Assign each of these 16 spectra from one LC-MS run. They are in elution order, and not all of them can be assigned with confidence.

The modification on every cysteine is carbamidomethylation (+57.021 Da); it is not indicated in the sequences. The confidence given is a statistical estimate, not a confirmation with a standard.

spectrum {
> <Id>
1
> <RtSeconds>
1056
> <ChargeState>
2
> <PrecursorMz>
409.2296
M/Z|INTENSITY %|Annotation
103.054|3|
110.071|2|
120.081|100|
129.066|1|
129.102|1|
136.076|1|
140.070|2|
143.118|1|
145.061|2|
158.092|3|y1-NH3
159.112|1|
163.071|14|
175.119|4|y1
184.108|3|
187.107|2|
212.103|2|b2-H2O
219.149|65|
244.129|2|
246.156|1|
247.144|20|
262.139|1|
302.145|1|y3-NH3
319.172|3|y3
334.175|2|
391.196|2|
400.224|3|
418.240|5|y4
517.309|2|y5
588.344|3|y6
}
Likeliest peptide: QTAVVGSR - fairly high
Explained intensity: 9%; From protein: Bm10770 (Bm10770, A0A0H5SAT5); Location: 124-131; Precursor neutral mass: 816.445 Da

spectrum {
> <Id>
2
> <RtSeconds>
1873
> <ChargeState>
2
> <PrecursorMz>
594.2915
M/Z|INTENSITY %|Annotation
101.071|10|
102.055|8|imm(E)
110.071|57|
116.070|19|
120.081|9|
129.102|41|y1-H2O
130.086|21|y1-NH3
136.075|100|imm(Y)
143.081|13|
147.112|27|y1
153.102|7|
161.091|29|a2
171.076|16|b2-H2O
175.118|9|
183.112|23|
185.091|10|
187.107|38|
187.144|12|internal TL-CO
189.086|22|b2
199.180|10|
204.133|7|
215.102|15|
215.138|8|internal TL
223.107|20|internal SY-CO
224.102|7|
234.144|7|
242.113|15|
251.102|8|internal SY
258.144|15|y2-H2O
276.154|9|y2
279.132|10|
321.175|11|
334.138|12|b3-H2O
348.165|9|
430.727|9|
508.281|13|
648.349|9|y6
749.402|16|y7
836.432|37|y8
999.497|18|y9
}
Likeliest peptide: TSYSTASTLEK - high
Explained intensity: 58%; Precursor neutral mass: 1186.568 Da

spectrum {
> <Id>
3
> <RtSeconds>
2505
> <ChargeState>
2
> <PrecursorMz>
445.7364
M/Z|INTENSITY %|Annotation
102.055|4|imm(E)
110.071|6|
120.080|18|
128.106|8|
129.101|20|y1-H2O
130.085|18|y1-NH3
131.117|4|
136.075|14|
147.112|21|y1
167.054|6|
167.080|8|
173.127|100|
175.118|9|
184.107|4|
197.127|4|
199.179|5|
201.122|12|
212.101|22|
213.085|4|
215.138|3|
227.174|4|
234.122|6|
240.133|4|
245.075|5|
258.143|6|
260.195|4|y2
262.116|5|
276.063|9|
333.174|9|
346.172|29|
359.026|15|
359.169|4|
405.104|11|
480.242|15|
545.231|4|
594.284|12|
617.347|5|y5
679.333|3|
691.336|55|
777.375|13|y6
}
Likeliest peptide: ICDEILK - fairly high
Explained intensity: 17%; From protein: Protein kinase C and casein kinase substrate in neurons protein 2, putative (Bma-sdpn-1, A0A4E9ETH2); Location: 92-98; Precursor neutral mass: 889.458 Da

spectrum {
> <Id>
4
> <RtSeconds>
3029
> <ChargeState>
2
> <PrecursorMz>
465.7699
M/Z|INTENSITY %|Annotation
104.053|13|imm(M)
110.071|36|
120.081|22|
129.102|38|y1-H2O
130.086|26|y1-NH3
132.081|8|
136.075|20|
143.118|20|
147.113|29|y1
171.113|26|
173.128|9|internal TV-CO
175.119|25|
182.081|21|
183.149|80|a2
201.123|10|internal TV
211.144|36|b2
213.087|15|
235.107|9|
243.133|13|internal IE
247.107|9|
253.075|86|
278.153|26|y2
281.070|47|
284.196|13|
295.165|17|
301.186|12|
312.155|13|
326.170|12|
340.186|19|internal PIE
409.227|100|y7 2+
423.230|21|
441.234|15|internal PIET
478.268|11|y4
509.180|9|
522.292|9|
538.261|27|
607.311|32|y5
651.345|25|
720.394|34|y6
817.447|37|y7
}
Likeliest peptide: IPIETVMK - high
Explained intensity: 51%; Precursor neutral mass: 929.525 Da

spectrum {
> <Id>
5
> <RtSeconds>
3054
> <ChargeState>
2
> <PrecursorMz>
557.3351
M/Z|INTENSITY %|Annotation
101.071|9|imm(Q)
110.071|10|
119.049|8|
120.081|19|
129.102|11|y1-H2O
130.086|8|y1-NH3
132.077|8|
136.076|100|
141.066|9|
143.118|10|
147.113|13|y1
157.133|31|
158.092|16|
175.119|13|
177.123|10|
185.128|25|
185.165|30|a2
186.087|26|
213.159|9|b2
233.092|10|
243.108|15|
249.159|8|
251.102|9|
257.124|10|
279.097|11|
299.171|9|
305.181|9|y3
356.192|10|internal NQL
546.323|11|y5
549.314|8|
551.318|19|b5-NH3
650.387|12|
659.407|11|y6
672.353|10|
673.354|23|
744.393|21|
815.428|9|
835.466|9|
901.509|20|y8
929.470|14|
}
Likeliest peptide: LVNQLLQSAK - high
Explained intensity: 26%; From protein: Actin-related protein 2/3 complex subunit 5 (Bm5034, A0A0K0JH90); Location: 40-49; Precursor neutral mass: 1112.656 Da

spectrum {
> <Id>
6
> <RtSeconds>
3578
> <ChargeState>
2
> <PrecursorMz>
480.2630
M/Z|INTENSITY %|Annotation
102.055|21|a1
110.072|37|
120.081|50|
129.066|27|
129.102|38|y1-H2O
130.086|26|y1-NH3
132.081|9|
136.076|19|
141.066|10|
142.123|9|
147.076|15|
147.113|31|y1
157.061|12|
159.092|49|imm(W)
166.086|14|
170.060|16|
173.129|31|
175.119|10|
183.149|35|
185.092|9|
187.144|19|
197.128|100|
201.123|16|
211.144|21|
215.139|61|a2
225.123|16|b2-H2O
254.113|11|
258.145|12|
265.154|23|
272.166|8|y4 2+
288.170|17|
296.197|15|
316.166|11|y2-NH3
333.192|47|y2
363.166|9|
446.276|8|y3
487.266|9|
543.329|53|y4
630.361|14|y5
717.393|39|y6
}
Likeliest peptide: ELSSPLWK - high
Explained intensity: 43%; From protein: BMA-DDB-1, isoform e (Bma-ddb-1, A0A1P6C4B3); Location: 196-203; Precursor neutral mass: 958.511 Da

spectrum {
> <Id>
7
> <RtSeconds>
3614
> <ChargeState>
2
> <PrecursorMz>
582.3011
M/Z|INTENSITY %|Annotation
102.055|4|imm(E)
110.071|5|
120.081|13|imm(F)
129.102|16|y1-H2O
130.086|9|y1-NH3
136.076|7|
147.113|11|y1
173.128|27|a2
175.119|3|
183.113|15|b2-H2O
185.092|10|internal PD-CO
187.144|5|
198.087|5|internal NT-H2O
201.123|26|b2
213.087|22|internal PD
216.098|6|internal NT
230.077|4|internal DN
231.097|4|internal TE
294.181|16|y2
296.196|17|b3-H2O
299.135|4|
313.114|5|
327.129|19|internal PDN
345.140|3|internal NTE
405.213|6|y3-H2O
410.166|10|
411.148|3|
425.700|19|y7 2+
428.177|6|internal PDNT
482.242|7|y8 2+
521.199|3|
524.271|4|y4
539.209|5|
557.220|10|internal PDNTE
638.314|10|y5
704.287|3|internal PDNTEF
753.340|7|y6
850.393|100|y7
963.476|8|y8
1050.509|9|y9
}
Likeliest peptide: ISIPDNTEFK - high
Explained intensity: 89%; From protein: Hypoxanthine phosphoribosyltransferase (bma-hprt-1, A0A0H5S2S1); Location: 10-19; Precursor neutral mass: 1162.588 Da

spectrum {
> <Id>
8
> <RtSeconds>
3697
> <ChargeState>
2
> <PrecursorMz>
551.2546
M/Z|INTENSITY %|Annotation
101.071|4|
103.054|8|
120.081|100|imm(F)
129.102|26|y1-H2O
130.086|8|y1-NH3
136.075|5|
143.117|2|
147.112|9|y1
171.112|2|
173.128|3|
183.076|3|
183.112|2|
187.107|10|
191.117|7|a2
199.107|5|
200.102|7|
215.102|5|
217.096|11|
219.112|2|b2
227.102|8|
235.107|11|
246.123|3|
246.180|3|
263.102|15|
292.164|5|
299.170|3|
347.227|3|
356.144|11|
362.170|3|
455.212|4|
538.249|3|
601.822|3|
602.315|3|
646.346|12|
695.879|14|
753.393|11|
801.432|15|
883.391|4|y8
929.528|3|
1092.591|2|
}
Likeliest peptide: FAGDSWGSFK - low
Precursor neutral mass: 1100.495 Da
Further peaks fit a co-eluting peptide: FDVAQYKPEEVTVK (3+, m/z 551.62): y2 246.180, b2 263.102, y3 347.227, b3 362.170, y7 801.432, y8 929.528, y9 1092.591

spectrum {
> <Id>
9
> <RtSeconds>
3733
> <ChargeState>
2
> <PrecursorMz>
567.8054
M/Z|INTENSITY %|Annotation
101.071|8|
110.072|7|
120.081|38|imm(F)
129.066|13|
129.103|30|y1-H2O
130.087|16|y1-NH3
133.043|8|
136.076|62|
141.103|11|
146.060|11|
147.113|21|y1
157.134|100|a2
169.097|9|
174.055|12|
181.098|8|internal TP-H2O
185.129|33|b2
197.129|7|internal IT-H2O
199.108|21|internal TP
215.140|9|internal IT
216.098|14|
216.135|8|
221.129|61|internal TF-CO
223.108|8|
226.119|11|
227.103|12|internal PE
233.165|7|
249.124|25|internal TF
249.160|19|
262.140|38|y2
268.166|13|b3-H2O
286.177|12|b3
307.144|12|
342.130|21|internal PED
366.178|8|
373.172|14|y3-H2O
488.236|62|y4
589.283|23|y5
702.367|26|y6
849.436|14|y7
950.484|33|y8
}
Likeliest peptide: AITFLTPEDK - high
Explained intensity: 74%; From protein: Probable ATP-dependent RNA helicase DDX23 (Bma-ddx-23, A0A0J9Y3N8); Location: 694-703; Precursor neutral mass: 1133.596 Da

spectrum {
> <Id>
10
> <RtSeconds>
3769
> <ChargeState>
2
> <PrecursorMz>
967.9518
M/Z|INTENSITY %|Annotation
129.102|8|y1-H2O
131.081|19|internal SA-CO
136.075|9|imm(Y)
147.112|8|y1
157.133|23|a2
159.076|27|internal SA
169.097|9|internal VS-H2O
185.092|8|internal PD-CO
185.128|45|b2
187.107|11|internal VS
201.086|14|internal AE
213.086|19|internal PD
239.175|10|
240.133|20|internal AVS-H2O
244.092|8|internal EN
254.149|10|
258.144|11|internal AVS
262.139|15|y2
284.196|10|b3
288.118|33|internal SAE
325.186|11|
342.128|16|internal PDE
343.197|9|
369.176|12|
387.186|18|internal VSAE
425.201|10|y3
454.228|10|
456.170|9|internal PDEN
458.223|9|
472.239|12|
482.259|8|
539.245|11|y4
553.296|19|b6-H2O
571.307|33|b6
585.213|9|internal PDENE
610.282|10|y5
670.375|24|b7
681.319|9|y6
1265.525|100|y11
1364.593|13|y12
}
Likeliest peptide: LAVSAEVPDENEAANYDK - high
Explained intensity: 86%; From protein: cAMP-dependent protein kinase regulatory subunit (Bma-kin-2, A0A0H5SCR0); Location: 103-120; Precursor neutral mass: 1933.889 Da

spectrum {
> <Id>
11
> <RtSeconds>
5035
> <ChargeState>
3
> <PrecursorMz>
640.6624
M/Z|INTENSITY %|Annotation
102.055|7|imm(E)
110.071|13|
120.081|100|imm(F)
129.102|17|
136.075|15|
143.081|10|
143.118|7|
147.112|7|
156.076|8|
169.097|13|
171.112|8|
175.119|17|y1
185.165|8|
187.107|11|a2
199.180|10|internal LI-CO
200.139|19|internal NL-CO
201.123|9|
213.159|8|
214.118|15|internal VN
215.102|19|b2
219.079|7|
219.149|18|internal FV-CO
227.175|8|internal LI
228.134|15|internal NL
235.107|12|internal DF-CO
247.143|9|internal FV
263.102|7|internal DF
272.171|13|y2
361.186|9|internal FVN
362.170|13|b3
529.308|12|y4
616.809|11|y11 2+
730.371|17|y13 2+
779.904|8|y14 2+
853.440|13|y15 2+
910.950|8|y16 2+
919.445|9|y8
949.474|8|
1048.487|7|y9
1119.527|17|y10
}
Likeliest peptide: VDFVNLIAESSTDEKPR - high
Explained intensity: 75%; From protein: S1 RNA binding domain containing protein (Bma-let-716, A0A4E9F2K4); Location: 1375-1391; Precursor neutral mass: 1918.965 Da

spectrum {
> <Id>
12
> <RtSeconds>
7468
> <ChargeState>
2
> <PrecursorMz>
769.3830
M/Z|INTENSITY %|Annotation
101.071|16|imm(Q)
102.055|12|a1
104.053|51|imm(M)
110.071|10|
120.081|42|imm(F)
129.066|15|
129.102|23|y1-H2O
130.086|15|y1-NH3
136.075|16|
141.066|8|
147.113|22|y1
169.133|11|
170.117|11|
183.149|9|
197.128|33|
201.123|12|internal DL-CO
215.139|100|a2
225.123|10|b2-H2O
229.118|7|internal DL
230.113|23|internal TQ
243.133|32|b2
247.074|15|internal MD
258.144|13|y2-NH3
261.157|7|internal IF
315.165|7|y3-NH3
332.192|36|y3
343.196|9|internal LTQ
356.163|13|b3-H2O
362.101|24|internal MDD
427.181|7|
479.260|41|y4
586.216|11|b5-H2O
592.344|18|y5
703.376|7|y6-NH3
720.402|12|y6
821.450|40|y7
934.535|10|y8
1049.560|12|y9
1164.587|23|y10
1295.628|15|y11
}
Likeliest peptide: ELMDDLTQIFGQK - high
Explained intensity: 85%; Precursor neutral mass: 1536.751 Da

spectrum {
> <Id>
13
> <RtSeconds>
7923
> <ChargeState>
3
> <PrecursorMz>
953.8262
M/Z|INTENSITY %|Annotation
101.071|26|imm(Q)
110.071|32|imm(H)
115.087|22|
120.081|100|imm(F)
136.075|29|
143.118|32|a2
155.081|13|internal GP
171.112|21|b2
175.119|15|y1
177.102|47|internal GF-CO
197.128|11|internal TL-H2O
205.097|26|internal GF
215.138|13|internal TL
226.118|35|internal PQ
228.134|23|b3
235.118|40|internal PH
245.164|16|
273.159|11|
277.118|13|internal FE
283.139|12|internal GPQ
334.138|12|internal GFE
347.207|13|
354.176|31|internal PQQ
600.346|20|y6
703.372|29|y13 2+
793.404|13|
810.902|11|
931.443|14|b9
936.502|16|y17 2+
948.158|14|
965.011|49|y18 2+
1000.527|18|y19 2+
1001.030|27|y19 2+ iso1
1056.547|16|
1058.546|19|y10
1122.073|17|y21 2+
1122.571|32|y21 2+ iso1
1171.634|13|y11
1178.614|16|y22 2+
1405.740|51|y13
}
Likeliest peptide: GLGFELDQAGPQQLPHLEESIGPGTLR - fairly high
Explained intensity: 85%; From protein: BMA-UNC-112 (bma-unc-112, A0A0K0J7L2); Location: 149-175; Precursor neutral mass: 2858.457 Da

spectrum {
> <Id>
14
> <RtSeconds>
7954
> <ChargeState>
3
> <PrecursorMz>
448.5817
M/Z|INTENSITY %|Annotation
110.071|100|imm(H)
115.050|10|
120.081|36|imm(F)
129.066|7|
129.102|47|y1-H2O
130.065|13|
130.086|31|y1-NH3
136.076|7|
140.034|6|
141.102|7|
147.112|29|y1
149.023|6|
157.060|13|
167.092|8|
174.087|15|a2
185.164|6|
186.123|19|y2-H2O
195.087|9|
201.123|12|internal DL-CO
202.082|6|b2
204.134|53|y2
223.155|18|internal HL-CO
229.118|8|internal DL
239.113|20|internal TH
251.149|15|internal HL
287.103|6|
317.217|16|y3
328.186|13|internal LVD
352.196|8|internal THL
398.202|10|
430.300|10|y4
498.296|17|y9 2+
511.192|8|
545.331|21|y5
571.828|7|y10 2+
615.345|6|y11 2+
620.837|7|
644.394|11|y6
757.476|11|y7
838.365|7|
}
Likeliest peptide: NSFTHLVDLLGK - high
Explained intensity: 80%; From protein: Hypoxia up-regulated protein 1 (Bm5992, A0A0H5SB56); Location: 153-164; Precursor neutral mass: 1342.723 Da

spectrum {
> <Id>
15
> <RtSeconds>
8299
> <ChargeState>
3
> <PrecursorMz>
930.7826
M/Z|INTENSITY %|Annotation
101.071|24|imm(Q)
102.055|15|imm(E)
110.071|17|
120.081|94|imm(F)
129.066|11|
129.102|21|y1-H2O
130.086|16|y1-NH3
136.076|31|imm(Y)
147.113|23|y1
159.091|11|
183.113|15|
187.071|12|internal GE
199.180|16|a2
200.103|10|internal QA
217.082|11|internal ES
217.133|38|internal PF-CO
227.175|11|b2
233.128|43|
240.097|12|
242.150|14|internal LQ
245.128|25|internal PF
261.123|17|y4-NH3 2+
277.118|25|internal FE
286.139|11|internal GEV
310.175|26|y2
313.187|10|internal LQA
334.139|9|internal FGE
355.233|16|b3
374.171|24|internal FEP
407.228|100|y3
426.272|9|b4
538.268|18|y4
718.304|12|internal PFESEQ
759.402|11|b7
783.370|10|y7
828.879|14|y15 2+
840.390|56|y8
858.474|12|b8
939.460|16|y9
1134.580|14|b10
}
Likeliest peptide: ILQAFGEVFEPFESEQVGSSAMPYK - high
Explained intensity: 88%; From protein: Adenylosuccinate lyase (bma-adsl-1, A0A0I9N4H5); Location: 271-295; Precursor neutral mass: 2789.326 Da

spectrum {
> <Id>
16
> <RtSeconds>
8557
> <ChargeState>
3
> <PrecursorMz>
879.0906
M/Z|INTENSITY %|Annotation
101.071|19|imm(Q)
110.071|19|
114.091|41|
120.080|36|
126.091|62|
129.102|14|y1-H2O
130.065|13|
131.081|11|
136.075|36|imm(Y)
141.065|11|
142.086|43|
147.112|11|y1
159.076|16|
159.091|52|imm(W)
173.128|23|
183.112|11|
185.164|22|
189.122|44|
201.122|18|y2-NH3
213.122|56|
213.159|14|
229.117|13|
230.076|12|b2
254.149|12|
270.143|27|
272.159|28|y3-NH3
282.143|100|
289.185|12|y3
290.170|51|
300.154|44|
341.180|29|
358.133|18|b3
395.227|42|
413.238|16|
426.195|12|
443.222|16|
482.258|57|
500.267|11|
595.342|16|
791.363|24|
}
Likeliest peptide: DNQLLLDIWADYQTQEEAAEAAK - low
Precursor neutral mass: 2634.250 Da

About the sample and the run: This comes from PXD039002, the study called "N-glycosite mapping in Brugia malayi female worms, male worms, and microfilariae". Sample species: Brugia malayi. Experimental condition: material: microfilariae; time: microfilariae; treatment: PNGase F deglycosylation in 18O water; extract: total tryptic peptides (no enrichment). The peptides come from proteins digested with trypsin. How were the spectra acquired? On Q Exactive, using HCD.